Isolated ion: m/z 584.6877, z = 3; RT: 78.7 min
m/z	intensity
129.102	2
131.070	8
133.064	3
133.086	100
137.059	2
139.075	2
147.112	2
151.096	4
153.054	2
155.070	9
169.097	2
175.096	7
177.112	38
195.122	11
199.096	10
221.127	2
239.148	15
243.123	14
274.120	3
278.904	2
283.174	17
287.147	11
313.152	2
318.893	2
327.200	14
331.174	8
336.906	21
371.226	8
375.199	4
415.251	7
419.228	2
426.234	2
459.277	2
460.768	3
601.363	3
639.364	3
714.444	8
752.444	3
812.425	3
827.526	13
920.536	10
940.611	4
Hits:
1) AAMLPTNIILLQNLVK (confidence 0.90)
Formula: C80H142N20O21S
Monoisotopic mass: 1751.0379 Da
Intensity explained: 10%
Bond coverage: 6 of 15
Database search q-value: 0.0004
Matched peaks: y1-H2O 129.102 | y1 147.112 | b3 274.120 | y5 601.363 | y6 714.444 | b8 812.425 | y7 827.526 | y8 940.611

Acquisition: Species: Saccharomyces cerevisiae. The sample: strain: BY4741; material: cells; genotype: NAT3-protein A tagged; treatment: bait Nat3p (NatB); extract: IgG affinity purification of translating ribosomes (sel-TRAP). For digestion, trypsin was used. Peptides were fragmented with HCD and the spectra were recorded on Q Exactive.